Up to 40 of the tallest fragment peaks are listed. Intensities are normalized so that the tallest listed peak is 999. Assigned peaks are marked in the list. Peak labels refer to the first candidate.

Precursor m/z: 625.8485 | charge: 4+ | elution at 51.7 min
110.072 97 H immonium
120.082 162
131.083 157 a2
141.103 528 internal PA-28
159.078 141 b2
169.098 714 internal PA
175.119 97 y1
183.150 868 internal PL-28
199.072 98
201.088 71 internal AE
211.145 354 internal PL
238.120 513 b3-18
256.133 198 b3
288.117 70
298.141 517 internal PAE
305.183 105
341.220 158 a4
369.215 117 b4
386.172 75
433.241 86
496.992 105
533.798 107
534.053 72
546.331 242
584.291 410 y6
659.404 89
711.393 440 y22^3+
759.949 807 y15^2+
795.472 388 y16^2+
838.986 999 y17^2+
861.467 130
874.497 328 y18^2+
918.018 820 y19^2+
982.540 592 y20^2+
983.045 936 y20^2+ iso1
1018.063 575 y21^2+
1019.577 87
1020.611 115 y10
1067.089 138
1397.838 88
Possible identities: {"ASPLPAESASAGATLRPLLLSGHGAR": "almost certain"}
Molecular formula: C108H182N34O34
Calculated mass: 2499.3558 Da
Matched intensity: 87%
Species: Homo sapiens
Precursor neutral mass: 2499.365 Da

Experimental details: The specimen is from Homo sapiens. The method of fragmentation was HCD.